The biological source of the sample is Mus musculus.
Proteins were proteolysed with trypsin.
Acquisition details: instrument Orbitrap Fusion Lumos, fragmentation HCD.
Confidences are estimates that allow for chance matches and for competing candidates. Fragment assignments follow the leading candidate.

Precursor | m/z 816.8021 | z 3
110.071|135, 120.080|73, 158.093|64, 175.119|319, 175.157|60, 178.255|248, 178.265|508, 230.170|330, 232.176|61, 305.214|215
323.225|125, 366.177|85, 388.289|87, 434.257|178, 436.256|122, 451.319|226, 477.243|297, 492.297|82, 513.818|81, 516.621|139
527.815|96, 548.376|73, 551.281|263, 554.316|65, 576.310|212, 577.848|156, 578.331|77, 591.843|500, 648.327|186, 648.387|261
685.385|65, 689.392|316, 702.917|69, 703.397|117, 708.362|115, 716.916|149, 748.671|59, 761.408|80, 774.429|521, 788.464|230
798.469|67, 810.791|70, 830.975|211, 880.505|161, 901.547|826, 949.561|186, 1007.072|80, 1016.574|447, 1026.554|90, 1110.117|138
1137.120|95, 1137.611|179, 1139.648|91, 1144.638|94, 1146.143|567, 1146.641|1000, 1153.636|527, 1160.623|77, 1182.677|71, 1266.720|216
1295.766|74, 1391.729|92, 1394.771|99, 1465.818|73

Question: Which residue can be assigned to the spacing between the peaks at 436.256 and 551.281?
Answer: Taking the difference yields 115.025, in agreement with aspartate (D), residue mass 115.027.

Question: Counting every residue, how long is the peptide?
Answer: Its length is 17 residues.

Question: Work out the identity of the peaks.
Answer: 175.119 is y1; 477.243 is y5; 576.310 is y6; 689.392 is y7; 788.464 is y8; 901.547 is y9; 1016.574 is y10; 1153.636 is y11; 1266.720 is y12; 1394.771 is y13; 1465.818 is y14; 949.561 is y15^2+; 1007.072 is y16^2+; 436.256 is b1; 551.281 is b2; 492.297 is b3^2+; 527.815 is b4^2+; 1182.677 is b5; 591.843 is b5^2+; 1295.766 is b6; 648.387 is b6^2+; 716.916 is b7^2+; 774.429 is b8^2+; 830.975 is b9^2+; 880.505 is b10^2+; 158.093 is y1-NH3; 810.791 is parent-H2O^3+; 366.177 is internal IHD; 110.071 is Imm-H; 305.214 is intact tag

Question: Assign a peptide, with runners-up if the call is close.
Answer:
#1 (tmtpro)-MDK(tmtpro)AQIHDLVLVGGSTR [firm]

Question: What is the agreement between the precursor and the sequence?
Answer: theoretical_mz=816.8011; error=+1.2 ppm.